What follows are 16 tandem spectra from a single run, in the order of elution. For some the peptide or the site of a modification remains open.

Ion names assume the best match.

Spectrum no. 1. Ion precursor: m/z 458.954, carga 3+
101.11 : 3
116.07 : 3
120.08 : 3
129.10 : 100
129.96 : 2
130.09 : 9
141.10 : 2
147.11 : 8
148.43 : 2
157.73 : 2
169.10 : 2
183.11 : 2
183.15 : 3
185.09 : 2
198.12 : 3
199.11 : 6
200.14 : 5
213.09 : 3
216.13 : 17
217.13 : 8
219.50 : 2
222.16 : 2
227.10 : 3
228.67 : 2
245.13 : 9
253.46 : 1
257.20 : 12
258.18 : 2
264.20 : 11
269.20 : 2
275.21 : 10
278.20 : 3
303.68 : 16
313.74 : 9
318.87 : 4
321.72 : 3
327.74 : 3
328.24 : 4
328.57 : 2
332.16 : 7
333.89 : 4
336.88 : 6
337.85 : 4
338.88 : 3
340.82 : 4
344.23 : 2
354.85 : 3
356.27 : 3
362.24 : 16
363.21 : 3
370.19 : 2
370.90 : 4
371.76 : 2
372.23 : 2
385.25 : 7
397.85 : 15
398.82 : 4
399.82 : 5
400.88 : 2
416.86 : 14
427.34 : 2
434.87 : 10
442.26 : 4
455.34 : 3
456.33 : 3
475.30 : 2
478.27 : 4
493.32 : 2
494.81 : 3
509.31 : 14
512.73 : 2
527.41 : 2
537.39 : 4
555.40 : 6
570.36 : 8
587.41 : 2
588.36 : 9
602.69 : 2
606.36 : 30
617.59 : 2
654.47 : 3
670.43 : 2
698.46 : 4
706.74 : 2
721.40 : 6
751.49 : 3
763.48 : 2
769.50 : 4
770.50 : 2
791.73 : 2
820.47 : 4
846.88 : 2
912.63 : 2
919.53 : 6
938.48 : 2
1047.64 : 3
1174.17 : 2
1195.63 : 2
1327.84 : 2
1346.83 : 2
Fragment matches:
y1: 147.11
y2: 275.21
y3: 362.24
y4: 509.31
y5: 606.36
y5++: 303.68
y6: 721.40
y7: 820.47
y8: 919.53
y9: 1047.64
y10++: 588.36
b2: 200.14
b3: 328.24
b4: 456.33
b4++: 228.67
b5: 555.40
b5++: 278.20
b6: 654.47
b6++: 327.74
b7: 769.50
b7++: 385.25
y1-H2O: 129.10
y1-NH3: 130.09
y2-H2O: 257.20
y2-NH3: 258.18
y3-H2O: 344.23
b2-NH3: 183.11
b5-H2O: 537.39
b5-H2O++: 269.20
b7-H2O: 751.49
a5: 527.41
int. PFS: 332.16
int. KKV: 356.27
int. FSK: 363.21
int. KKVV: 455.34
Imm-K: 101.11
Imm-F: 120.08
Peptide candidates: {"AKKKVVDPFSKK": "99%"}
Share of listed intensity explained: 58%

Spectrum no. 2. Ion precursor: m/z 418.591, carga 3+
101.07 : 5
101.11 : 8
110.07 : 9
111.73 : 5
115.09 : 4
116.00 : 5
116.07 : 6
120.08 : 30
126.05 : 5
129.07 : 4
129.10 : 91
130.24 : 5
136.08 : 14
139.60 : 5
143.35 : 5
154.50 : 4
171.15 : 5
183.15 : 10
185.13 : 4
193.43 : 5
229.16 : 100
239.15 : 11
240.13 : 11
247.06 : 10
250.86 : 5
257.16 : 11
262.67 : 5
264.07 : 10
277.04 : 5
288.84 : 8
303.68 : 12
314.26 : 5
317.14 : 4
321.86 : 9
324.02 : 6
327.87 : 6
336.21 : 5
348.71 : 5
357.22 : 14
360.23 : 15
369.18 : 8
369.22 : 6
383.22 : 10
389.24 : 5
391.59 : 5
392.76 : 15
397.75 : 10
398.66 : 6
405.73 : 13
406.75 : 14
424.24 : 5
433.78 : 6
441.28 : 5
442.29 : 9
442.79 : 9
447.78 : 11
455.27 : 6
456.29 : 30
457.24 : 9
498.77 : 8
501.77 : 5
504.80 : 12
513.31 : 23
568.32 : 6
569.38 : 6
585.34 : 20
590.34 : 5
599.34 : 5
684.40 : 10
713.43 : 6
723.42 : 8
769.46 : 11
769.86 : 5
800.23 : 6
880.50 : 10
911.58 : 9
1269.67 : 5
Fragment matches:
y2: 229.16
b2: 257.16
b4: 457.24
b5: 585.34
b6: 713.43
b6++: 357.22
b7++: 406.75
b8++: 456.29
b9++: 513.31
b2-H2O: 239.15
b2-NH3: 240.13
b2-H2O++: 120.08
b3-NH3: 369.18
b6-NH3++: 348.71
b7-H2O++: 397.75
b8-NH3++: 447.78
b9-NH3++: 504.80
a1: 101.11
Imm-Q: 101.07
Peptide candidates: {"KQEAKKVVNPL": "99%"}
Share of listed intensity explained: 41%

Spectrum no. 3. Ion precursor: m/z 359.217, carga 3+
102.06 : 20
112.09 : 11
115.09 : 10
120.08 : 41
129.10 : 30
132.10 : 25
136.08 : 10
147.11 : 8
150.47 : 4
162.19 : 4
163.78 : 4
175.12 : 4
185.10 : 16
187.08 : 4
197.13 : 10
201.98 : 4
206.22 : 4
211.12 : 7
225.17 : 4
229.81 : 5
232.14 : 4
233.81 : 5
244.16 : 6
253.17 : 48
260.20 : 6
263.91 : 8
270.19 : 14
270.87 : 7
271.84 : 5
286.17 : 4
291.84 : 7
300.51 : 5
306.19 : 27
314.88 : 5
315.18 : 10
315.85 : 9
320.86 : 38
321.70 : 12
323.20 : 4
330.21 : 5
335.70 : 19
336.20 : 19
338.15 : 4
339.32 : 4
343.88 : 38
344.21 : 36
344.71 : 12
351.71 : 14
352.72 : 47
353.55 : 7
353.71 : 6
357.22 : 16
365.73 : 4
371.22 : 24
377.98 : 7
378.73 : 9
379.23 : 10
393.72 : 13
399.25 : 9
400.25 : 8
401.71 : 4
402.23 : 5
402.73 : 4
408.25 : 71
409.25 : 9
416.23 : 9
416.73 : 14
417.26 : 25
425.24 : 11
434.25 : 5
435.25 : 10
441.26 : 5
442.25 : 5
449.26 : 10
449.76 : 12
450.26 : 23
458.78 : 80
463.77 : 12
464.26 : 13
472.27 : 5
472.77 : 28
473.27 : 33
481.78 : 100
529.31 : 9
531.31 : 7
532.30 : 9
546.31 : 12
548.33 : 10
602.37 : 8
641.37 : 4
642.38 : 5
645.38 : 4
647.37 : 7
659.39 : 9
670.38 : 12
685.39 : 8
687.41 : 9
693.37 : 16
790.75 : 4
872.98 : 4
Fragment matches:
y1: 132.10
y5: 602.37
y6: 659.39
y8++: 481.78
b2: 270.19
b3: 417.26
b5: 531.31
b6: 687.41
b6++: 344.21
b7++: 408.25
b8++: 472.77
y6-H2O: 641.37
y8-NH3++: 473.27
b2-NH3: 253.17
b3-H2O: 399.25
b6-NH3: 670.38
b8-H2O++: 463.77
b8-NH3++: 464.26
p-NH3+++: 353.55
Imm-E: 102.06
Imm-R-NH3: 112.09
Imm-F: 120.08
Peptide candidates: {"IRFGGRKEI": "99%"}
Share of listed intensity explained: 39%

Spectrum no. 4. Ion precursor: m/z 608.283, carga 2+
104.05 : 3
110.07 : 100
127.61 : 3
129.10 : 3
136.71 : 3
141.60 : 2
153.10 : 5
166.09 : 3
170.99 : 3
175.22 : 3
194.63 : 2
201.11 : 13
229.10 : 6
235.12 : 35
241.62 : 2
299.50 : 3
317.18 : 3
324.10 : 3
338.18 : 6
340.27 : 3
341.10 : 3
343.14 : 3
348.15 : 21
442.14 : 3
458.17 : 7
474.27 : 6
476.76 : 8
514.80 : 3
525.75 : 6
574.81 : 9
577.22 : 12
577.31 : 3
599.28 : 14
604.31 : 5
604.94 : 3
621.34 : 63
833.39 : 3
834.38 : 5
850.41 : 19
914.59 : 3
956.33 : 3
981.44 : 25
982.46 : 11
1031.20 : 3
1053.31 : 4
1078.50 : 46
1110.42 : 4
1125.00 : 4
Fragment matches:
y1: 166.09
y5: 621.34
y7: 850.41
y8: 981.44
y9: 1078.50
b2: 235.12
b9++: 525.75
y5-NH3: 604.31
y7-NH3: 833.39
b3-H2O: 348.15
b5-H2O: 577.22
p-H2O++: 599.28
int. PM-CO: 201.11
int. PM: 229.10
int. PMN: 343.14
int. PMND: 458.17
Imm-M: 104.05
Imm-H: 110.07
Peptide candidates: {"HPMNDPTRTF": "95%"}
Share of listed intensity explained: 77%

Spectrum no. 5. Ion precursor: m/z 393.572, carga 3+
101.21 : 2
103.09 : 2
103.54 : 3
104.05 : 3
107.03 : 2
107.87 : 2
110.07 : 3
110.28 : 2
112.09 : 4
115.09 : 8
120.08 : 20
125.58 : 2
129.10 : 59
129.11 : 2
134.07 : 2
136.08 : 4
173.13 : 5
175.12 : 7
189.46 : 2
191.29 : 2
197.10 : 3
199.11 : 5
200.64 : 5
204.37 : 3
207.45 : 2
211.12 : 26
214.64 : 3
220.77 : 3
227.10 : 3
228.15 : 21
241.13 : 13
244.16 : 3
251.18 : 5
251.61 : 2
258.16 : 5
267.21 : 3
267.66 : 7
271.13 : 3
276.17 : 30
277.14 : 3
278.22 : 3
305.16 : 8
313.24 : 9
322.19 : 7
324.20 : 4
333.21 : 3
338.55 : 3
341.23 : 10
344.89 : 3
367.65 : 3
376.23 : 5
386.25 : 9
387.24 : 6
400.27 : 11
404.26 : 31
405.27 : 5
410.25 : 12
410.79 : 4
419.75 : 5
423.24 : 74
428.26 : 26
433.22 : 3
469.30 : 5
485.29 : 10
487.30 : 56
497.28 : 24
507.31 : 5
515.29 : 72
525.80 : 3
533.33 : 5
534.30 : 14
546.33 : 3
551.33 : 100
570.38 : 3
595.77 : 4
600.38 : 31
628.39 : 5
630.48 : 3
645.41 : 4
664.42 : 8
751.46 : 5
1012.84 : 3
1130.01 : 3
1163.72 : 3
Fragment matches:
y2: 322.19
y3: 423.24
y4: 551.33
y4++: 276.17
y5: 664.42
y6: 751.46
y6++: 376.23
y7++: 419.75
b2: 228.15
b3: 341.23
b4: 428.26
b4++: 214.64
b5: 515.29
b5++: 258.16
b6: 628.39
b9++: 507.31
y2-NH3: 305.16
y4-H2O: 533.33
y4-NH3: 534.30
y4-NH3++: 267.66
b2-NH3: 211.12
b3-NH3: 324.20
b4-H2O: 410.25
b5-H2O: 497.28
a3: 313.24
a4: 400.27
a5: 487.30
a6: 600.38
int. KTR: 386.25
Imm-R-NH3: 112.09
Imm-F: 120.08
Peptide candidates: {"ARLSSIKTRF": "99%"}
Share of listed intensity explained: 69%

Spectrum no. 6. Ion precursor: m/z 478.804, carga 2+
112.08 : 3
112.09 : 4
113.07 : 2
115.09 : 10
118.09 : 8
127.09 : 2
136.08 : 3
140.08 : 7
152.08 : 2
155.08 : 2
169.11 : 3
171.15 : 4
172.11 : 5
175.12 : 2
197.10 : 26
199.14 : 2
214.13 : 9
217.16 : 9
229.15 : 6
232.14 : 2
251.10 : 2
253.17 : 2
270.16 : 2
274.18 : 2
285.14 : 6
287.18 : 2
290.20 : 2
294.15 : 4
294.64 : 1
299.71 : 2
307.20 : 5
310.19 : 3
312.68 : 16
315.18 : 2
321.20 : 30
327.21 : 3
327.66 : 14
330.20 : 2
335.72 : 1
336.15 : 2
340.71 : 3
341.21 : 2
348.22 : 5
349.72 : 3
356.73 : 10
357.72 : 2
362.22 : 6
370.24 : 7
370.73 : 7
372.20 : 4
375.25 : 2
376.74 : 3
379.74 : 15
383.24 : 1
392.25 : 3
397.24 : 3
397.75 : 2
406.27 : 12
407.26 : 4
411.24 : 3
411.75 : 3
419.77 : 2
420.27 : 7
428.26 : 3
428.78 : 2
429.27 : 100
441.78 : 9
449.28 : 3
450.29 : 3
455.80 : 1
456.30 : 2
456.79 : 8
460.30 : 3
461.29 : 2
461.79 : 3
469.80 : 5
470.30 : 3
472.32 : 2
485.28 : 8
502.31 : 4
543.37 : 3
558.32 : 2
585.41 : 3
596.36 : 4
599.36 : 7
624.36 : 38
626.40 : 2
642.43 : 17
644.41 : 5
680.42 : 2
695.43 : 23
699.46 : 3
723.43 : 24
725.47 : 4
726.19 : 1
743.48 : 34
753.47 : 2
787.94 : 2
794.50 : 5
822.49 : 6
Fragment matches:
y1: 118.09
y2: 217.16
y4: 472.32
y5: 585.41
y6: 642.43
y7: 743.48
y8++: 450.29
b2: 214.13
b3: 315.18
b4: 372.20
b5: 485.28
b6++: 321.20
b7++: 370.73
b8++: 420.27
y2-H2O: 199.14
y7-H2O: 725.47
y8-NH3++: 441.78
b2-NH3: 197.10
b6-NH3: 624.36
b6-NH3++: 312.68
b7-NH3: 723.43
b7-NH3++: 362.22
b8-NH3: 822.49
b8-NH3++: 411.75
a3: 287.18
p-H2O++: 469.80
p-NH3++: 470.30
int. RTGL: 428.26
Imm-R-NH3: 112.09
Peptide candidates: {"GRTGLRVVV": "99%"}
Share of listed intensity explained: 44%

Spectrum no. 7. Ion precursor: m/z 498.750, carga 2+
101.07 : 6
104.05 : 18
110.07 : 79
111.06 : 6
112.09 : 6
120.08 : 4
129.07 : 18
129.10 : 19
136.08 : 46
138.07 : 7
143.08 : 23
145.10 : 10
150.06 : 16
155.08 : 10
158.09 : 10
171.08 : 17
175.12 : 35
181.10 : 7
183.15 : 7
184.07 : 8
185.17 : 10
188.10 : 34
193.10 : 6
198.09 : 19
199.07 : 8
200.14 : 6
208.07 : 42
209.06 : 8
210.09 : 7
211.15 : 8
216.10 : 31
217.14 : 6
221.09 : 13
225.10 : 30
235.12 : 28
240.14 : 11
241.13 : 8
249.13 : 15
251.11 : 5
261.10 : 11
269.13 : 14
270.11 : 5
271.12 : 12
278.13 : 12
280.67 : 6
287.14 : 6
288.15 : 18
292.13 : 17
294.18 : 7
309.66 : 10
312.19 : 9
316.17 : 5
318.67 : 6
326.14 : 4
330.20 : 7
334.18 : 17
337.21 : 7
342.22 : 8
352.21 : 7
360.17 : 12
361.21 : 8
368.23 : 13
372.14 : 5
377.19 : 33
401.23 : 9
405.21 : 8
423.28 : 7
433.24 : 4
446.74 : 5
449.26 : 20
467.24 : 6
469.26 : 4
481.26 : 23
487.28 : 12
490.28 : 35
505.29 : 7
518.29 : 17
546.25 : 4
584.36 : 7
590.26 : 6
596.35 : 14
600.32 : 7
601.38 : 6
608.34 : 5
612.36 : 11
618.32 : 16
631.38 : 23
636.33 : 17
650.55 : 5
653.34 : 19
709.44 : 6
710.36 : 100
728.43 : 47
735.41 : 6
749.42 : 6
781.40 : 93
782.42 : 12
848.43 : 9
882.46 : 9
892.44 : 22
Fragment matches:
y1: 175.12
y2: 278.13
y3: 377.19
y4: 490.28
y5: 653.34
y6: 710.36
y7: 781.40
y8: 882.46
b2: 216.10
b3: 287.14
y1-NH3: 158.09
y2-NH3: 261.10
y3-NH3: 360.17
b2-H2O: 198.09
b2-NH3: 199.07
b3-H2O: 269.13
b3-NH3: 270.11
b4-H2O: 326.14
a2: 188.10
int. AGY: 292.13
int. IVC: 316.17
int. GYI: 334.18
int. AGYI: 405.21
int. GYIV: 433.24
Imm-R-NH3: 112.09
Imm-Y: 136.08
Peptide candidates: {"NTAGYIVCR": "99%"}
Share of listed intensity explained: 39%

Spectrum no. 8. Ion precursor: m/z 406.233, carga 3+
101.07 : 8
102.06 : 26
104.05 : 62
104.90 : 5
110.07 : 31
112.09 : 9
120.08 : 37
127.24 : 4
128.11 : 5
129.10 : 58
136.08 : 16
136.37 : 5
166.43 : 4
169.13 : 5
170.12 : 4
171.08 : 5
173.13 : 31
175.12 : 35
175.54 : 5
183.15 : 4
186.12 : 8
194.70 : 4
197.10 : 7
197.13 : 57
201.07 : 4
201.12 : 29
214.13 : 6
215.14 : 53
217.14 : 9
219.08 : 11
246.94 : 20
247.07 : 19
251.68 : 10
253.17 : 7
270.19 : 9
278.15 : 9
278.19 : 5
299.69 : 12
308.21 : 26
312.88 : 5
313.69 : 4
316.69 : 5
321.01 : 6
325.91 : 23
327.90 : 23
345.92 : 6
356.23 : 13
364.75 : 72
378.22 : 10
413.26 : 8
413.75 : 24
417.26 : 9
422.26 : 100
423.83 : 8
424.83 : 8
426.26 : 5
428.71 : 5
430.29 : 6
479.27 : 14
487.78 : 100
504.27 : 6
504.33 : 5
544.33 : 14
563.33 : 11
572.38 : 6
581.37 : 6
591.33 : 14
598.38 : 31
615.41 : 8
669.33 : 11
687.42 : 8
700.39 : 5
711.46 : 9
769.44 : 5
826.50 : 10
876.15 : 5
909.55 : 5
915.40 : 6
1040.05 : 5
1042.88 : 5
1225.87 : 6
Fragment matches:
y1: 175.12
y3: 430.29
y5: 615.41
y5++: 308.21
y6++: 364.75
y7++: 422.26
y8++: 487.78
y9++: 544.33
y3-NH3: 413.26
y5-NH3: 598.38
y5-NH3++: 299.69
y6-NH3: 711.46
y6-NH3++: 356.23
y7-NH3: 826.50
y7-NH3++: 413.75
y8-NH3++: 479.27
a1: 102.06
a2: 215.14
int. GK: 186.12
int. MD-CO: 219.08
int. MD: 247.07
Imm-M: 104.05
Imm-R-NH3: 112.09
Peptide candidates: {"ELMDLGKVRR": "99%"}
Share of listed intensity explained: 52%

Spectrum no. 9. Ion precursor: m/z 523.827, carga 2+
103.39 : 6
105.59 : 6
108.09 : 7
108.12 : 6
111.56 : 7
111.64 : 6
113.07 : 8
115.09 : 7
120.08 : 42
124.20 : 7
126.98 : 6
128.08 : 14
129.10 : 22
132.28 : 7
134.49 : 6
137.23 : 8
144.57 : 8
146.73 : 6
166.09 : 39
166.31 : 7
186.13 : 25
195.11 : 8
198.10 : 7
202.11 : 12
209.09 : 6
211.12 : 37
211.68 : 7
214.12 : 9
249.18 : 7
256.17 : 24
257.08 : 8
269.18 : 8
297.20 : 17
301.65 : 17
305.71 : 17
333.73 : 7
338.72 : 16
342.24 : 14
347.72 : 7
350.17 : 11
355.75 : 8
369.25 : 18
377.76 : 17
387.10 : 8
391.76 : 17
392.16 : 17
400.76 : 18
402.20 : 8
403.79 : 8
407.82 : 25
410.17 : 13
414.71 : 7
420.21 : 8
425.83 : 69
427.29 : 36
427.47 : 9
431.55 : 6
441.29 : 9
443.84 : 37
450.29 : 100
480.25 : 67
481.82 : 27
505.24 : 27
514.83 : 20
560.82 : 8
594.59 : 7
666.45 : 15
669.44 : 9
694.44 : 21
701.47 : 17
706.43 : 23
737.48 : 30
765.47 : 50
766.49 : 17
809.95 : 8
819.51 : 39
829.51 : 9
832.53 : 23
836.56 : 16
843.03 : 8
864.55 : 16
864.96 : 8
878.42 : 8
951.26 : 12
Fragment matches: none
Peptide candidates: unassigned

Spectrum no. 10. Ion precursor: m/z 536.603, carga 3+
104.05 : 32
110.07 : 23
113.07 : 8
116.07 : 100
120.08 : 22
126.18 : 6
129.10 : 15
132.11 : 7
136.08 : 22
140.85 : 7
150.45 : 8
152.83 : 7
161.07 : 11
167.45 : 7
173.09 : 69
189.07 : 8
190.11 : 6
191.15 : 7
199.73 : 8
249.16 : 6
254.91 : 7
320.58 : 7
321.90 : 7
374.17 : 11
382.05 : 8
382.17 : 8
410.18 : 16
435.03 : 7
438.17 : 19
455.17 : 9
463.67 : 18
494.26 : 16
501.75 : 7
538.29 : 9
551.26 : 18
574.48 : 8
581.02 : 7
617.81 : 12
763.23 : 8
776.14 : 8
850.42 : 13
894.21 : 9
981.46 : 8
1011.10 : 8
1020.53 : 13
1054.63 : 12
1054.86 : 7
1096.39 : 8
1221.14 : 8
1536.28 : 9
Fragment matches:
y1: 116.07
y2: 173.09
b4: 438.17
b5: 551.26
b8: 850.42
b10: 1020.53
int. GM-CO: 161.07
int. GM: 189.07
Imm-M: 104.05
Imm-H: 110.07
Peptide candidates: {"DANHLNKGIGMGNIGP": "90%"}
Share of listed intensity explained: 45%

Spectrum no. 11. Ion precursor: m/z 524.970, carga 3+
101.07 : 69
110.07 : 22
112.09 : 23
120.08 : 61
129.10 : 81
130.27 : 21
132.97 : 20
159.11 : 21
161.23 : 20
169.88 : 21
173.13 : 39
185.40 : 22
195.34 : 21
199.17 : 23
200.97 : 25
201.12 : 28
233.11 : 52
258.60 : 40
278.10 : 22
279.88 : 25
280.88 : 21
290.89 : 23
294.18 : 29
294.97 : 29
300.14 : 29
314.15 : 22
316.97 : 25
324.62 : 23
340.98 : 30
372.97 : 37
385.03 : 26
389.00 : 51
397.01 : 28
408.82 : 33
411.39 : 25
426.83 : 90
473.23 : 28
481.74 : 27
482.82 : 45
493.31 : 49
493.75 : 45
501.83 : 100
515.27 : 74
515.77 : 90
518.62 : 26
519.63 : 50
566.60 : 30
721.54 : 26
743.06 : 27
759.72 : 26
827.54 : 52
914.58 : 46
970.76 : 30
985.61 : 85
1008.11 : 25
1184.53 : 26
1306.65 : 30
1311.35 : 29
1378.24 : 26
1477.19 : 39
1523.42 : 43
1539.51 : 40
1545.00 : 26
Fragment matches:
y2: 233.11
b8: 827.54
b10: 985.61
b10++: 493.31
Imm-Q: 101.07
Peptide candidates: {"KTGKLVSLSAQNLVD": "90%"}
Share of listed intensity explained: 13%

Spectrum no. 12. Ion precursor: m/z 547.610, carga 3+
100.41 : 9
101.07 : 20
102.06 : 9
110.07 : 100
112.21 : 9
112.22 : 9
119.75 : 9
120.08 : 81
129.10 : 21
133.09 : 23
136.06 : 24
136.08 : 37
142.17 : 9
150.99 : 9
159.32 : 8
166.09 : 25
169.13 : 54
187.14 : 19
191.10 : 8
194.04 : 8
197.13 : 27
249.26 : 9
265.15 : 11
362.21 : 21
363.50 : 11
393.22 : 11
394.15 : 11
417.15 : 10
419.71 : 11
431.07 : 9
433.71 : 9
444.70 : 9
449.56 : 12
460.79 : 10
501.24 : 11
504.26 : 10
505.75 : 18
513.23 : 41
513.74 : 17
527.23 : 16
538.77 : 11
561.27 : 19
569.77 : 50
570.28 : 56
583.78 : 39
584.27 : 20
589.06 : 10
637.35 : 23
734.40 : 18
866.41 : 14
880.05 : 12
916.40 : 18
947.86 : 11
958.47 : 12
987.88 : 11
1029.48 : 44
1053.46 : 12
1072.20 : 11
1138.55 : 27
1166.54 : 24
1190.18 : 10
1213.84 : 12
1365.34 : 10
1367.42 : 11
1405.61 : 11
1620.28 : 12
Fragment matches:
y1: 166.09
y2: 265.15
y3: 362.21
b7: 866.41
b7++: 433.71
b8: 1029.48
b9: 1166.54
b9++: 583.78
b2-H2O: 197.13
a2: 187.14
Imm-E: 102.06
Imm-H: 110.07
Imm-F: 120.08
Imm-Y: 136.08
Peptide candidates: {"LTENDRHYHIPVF": "99%"}
Share of listed intensity explained: 36%

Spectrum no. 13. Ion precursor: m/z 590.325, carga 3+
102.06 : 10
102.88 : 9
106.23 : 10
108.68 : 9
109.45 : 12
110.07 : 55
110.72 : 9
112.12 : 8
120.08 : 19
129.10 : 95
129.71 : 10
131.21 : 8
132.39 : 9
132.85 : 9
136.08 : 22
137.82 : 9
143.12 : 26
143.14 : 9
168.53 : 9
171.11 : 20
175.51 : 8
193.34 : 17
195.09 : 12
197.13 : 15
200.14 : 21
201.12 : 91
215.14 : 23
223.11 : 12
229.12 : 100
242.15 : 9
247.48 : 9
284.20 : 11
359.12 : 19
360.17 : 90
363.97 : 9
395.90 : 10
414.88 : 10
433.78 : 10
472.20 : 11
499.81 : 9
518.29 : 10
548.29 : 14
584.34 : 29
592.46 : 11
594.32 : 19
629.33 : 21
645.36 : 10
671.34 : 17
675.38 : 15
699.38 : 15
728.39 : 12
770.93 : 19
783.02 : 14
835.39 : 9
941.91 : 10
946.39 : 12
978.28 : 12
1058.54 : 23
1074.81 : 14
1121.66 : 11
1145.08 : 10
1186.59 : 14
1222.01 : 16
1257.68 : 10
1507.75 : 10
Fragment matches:
y2: 223.11
y3: 360.17
y11++: 629.33
y14++: 770.93
b2: 229.12
a2: 201.12
int. GLA: 242.15
int. IGL: 284.20
int. DDQ: 359.12
int. DDQL: 472.20
Imm-E: 102.06
Imm-H: 110.07
Imm-F: 120.08
Peptide candidates: {"VEIGLAKDDQLKVHGF": "90%"}
Share of listed intensity explained: 38%

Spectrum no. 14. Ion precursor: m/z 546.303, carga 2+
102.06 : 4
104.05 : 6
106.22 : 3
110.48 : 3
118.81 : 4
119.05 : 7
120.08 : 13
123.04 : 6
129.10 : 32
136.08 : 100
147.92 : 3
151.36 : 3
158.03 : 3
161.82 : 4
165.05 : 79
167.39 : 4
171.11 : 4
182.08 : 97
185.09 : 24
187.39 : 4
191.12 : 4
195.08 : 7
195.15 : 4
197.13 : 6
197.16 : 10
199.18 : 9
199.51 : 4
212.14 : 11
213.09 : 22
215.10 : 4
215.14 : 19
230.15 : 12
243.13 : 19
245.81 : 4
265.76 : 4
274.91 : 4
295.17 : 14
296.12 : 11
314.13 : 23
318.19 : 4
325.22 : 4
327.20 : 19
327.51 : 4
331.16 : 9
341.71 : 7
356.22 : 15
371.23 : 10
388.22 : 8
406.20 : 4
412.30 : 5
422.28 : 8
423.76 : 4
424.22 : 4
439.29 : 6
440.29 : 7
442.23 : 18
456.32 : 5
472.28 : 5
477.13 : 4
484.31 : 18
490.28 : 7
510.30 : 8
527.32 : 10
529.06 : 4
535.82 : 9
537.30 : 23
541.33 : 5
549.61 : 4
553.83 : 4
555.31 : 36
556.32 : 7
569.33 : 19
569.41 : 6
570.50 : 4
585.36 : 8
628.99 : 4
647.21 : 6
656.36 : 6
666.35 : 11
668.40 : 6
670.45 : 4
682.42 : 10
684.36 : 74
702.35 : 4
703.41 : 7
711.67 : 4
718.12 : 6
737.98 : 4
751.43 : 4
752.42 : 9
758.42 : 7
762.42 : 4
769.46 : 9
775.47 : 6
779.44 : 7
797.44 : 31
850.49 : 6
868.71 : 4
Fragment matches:
y1: 182.08
y2: 295.17
b2: 213.09
b3: 314.13
b4: 442.23
b5: 555.31
b6: 684.36
b7: 797.44
b2-H2O: 195.08
b3-H2O: 296.12
b4-H2O: 424.22
b6-H2O: 666.35
b7-H2O: 779.44
a2: 185.09
a5: 527.32
a6: 656.36
int. TK-H2O: 212.14
int. LE-CO: 215.14
int. TK: 230.15
int. LE: 243.13
int. PTK: 327.20
int. LEL: 356.22
int. KLE: 371.23
int. PTKL: 440.29
int. TKLE: 472.28
int. KLEL: 484.31
int. PTKLE: 569.33
Imm-E: 102.06
Imm-Y: 136.08
Peptide candidates: {"DPTKLELLY": "99%"}
Share of listed intensity explained: 57%

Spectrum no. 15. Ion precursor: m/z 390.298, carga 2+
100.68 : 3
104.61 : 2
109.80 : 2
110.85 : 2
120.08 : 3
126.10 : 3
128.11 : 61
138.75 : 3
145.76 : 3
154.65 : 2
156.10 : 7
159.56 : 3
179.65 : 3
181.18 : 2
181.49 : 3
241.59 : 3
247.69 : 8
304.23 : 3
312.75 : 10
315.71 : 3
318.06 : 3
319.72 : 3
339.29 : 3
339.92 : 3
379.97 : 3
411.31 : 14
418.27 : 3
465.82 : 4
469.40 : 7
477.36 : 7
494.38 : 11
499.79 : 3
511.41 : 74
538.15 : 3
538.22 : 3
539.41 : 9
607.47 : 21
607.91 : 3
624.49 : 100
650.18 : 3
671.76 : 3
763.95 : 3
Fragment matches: none
Peptide candidates: unassigned

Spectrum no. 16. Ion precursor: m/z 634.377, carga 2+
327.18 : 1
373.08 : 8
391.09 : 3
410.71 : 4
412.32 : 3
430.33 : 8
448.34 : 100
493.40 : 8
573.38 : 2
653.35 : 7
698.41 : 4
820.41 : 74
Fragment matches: none
Peptide candidates: no peptide assigned

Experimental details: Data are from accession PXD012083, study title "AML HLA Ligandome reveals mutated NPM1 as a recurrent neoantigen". The sample comes from Homo sapiens. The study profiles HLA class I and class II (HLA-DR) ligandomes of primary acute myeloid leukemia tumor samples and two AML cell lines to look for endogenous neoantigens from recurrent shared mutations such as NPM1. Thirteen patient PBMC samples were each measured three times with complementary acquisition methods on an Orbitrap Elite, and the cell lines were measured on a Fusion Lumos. The analysis was done without digesting the sample with a protease. How were the ions fragmented? By HCD.